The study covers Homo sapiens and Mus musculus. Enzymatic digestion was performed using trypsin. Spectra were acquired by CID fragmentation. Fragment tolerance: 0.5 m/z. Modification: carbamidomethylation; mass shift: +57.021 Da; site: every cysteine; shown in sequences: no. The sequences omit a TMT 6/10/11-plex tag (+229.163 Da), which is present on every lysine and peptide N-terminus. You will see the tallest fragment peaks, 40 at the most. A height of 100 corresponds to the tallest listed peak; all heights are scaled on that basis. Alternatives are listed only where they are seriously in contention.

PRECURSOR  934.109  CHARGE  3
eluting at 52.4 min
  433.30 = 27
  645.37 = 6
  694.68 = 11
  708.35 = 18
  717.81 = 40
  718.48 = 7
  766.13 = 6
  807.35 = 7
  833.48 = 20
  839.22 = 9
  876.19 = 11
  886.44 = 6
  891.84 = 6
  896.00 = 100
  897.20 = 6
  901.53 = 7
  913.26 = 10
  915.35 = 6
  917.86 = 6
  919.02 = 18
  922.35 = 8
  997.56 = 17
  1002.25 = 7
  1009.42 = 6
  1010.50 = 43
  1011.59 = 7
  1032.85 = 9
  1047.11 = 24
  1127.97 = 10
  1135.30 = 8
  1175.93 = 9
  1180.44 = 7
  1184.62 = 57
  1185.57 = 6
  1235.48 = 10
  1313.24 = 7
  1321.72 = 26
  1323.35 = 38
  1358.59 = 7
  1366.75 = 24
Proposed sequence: no peptide assigned